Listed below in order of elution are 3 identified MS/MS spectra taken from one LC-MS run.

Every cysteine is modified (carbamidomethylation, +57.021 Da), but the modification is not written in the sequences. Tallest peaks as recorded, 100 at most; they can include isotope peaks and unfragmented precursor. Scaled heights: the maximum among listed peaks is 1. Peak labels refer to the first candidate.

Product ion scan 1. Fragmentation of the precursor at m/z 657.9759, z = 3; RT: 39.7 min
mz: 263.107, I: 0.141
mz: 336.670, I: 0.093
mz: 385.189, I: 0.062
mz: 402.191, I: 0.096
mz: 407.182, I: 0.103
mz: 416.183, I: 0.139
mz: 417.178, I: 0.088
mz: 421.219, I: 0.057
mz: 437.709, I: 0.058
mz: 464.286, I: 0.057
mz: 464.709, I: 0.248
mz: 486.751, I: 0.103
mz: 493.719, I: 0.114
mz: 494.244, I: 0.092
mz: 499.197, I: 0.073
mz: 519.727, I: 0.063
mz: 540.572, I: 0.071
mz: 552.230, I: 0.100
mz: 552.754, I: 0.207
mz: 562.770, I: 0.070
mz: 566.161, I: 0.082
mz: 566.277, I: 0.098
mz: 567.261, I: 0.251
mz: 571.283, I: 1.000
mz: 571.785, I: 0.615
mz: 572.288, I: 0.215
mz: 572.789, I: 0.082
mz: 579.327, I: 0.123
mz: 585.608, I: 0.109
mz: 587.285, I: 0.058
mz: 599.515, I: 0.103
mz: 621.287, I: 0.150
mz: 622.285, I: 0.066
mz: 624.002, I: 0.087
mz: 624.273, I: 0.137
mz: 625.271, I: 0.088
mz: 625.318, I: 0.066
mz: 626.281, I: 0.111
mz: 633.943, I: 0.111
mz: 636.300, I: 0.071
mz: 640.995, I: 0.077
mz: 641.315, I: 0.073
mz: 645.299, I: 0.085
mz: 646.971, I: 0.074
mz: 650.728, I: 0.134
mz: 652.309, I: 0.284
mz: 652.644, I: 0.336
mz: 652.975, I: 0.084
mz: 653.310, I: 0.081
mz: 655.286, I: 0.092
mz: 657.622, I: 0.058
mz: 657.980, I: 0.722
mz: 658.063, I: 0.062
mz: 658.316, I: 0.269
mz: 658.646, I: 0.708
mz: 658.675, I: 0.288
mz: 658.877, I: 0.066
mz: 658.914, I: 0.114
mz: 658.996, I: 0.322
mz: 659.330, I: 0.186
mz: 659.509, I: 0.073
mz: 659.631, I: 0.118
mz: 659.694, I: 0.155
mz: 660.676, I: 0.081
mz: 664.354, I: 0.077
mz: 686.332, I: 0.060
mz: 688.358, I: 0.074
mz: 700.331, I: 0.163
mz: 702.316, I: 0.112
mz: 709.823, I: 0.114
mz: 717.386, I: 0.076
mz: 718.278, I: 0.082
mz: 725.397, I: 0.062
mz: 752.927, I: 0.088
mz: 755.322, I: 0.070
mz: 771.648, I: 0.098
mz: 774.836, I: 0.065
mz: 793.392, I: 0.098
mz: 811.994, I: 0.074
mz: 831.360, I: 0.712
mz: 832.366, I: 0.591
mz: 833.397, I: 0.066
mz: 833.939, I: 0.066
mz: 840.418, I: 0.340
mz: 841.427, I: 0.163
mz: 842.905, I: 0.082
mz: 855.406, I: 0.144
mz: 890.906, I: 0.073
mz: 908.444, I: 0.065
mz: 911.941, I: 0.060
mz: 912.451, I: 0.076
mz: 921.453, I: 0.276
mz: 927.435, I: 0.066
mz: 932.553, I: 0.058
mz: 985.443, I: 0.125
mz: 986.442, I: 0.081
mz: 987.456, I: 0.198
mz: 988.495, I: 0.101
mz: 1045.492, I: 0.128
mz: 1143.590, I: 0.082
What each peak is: y4 (464.286), y6 +FN (725.397), y7 +D (840.418), y8 2+ +F (494.244), y10 2+ +PG (571.283), y12 2+ +EE (700.331), y14 2+ +RE (842.905), b6 (702.316), b7 +E (831.360), b7 2+ (416.183), b8 2+ +P (464.709), b9 +G (985.443), b11 2+ +FD (624.273), y10-NH3 2+ (562.770), y16-H2O 2+ (911.941), y16-NH3 2+ (912.451), b7-H2O 2+ (407.182), b14-NH3 2+ (774.836), prec-NH3 3+ (652.309), prec 3+ (657.980), y10 2+ M+1 (571.785), y10 2+ M+2 (572.288), y10 2+ M+3 (572.789), prec-NH3 3+ M+1 (652.644), prec-NH3 3+ M+2 (652.975), prec-NH3 3+ M+3 (653.310), prec 3+ M+1 (658.316), b7 M+1 (832.366), y7 M+1 (841.427), b9 M+1 (986.442)
First choice: MGVREEEPGFDFNGFLK
P(correct): 99%
Other contenders: none found
Modifications: none | Monoisotopic mass: 1970.9196 Da | Backbone bonds with an ion: 9 of 16 | Residues the ladder does not order: M1-V3, R4-E5, F12-N13, G14-K17

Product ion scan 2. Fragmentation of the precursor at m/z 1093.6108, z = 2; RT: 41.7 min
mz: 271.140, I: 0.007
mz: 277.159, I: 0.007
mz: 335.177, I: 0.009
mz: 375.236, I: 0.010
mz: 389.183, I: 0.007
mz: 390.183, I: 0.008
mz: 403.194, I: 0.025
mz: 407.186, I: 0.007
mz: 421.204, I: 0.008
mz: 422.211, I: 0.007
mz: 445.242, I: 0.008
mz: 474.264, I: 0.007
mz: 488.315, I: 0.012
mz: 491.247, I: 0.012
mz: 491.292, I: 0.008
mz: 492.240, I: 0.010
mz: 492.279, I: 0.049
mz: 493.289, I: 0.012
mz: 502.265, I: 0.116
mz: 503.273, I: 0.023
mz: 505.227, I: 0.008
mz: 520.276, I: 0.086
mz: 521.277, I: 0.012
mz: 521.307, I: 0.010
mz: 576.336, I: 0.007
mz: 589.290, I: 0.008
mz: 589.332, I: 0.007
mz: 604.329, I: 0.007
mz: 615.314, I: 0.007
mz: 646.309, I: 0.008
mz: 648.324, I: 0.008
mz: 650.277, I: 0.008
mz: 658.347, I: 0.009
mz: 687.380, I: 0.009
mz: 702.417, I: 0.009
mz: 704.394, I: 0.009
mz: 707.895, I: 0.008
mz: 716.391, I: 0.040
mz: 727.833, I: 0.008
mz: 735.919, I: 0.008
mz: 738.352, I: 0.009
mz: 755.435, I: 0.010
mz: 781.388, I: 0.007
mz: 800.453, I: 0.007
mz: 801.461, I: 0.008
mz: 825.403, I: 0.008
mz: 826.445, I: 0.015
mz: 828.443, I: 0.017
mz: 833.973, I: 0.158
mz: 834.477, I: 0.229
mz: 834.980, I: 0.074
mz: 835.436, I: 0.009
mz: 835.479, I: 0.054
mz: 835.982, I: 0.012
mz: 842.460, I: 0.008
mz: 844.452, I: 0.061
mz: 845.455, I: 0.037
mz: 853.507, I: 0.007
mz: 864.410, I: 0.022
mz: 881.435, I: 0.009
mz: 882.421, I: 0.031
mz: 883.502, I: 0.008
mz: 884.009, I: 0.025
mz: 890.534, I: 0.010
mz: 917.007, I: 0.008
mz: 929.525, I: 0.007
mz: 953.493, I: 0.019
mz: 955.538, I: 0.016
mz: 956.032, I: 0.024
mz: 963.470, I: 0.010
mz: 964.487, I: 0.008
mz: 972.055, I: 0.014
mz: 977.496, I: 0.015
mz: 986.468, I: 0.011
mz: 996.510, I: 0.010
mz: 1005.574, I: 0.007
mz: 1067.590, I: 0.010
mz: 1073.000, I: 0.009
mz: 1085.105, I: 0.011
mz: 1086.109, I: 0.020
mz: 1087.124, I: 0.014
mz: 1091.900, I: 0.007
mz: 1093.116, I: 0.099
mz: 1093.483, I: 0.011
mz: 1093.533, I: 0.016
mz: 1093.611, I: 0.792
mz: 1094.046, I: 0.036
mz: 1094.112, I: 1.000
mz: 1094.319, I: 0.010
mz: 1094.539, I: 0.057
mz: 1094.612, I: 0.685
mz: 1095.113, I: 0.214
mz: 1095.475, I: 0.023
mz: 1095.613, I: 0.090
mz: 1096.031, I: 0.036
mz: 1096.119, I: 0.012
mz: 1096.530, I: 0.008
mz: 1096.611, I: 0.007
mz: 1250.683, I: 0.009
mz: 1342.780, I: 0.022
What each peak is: y3 +SLR (375.236), y4 +L (488.315), y8 (890.534), y12 (1342.780), y14 2+ +GA (735.919), y16 2+ +PV (833.973), y17 2+ +V (883.502), y19 2+ +GS (955.538), b2 +YL (277.159), b4 +GS (421.204), b5 +V (520.276), b7 +PV (716.391), b9 +GA (844.452), b4-H2O (403.194), b5-H2O (502.265), b9-H2O (826.445), a5 (492.279), prec-NH3 2+ (1085.105), prec 2+ (1093.611), b5 M+1 (521.277), y16 2+ M+1 (834.477), y16 2+ M+2 (834.980), y16 2+ M+3 (835.479), b9 M+1 (845.455), y19 2+ M+1 (956.032), prec 2+ M+1 (1094.112), prec 2+ M+2 (1094.612), prec 2+ M+3 (1095.113)
First choice: YLGSVPVGAPIQNTSTLLSLR
P(correct): 99%
Other contenders: none found
Modifications: none | Monoisotopic mass: 2185.2107 Da | Backbone bonds with an ion: 8 of 20 | Residues the ladder does not order: Y1-L2, G3-S4, P6-V7, G8-A9, P10-N13, T14-L17, S19-R21

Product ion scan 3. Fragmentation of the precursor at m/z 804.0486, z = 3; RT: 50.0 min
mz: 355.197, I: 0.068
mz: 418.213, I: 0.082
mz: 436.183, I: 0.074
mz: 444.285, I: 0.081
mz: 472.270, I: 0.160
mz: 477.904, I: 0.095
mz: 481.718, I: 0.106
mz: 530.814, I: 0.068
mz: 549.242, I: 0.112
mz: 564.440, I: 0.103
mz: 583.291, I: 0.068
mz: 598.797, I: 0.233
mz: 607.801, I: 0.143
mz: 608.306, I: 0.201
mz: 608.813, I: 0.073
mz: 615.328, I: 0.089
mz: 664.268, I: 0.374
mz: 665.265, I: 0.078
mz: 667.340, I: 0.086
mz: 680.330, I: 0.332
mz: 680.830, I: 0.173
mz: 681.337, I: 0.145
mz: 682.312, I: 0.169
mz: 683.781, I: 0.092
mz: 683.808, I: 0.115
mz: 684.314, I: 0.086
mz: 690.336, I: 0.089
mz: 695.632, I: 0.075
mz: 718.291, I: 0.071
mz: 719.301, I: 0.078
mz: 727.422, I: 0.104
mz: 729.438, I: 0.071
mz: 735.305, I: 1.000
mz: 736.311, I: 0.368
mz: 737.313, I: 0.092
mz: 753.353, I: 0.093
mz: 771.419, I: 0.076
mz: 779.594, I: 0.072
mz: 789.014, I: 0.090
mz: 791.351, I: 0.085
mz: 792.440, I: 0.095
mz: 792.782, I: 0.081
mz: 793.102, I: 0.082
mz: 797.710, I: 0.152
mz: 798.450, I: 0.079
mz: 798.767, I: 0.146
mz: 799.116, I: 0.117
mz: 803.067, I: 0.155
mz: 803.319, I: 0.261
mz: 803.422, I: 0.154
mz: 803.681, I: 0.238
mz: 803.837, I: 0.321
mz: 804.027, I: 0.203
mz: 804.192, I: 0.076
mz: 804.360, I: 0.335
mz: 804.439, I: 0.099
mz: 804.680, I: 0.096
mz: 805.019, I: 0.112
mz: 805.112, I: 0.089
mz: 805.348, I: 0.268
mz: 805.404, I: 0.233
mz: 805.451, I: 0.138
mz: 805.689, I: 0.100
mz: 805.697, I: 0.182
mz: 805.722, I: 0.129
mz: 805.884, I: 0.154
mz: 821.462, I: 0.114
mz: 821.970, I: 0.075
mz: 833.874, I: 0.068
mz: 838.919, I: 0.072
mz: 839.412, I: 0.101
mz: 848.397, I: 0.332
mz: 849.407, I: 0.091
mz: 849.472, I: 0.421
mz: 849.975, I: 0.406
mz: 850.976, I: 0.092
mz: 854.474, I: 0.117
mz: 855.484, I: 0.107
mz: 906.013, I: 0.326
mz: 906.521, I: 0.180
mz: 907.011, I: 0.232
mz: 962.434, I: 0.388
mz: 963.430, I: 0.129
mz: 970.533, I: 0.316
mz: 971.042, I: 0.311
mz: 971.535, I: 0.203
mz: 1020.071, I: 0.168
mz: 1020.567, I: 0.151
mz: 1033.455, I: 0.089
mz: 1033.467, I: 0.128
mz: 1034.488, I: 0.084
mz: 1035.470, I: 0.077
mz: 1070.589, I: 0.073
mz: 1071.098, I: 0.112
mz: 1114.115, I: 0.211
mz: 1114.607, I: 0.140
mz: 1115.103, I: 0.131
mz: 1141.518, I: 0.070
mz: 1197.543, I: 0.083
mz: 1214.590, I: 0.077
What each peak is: y4 (549.242), y5 +D (664.268), y6 +A (735.305), y7 +L (848.397), y8 +N (962.434), y8 2+ (481.718), y9 +A (1033.467), b9 (854.474), b13 (1214.590), y6 M+1 (736.311), y6 M+2 (737.313), y7 M+1 (849.407), b9 M+1 (855.484), y8 M+1 (963.430)
First choice: VPIPGYVGASGDTYANLADMENR
P(correct): 90%
Other contenders: none found
Modifications: none | Monoisotopic mass: 2409.1271 Da | Backbone bonds with an ion: 8 of 22 | Residues the ladder does not order: V1-A9, S10-T13, M20-R23

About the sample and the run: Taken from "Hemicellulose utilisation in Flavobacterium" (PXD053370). Species: Flavobacterium sp. F52. The peptides come from proteins digested with trypsin. Acquired on Orbitrap Fusion.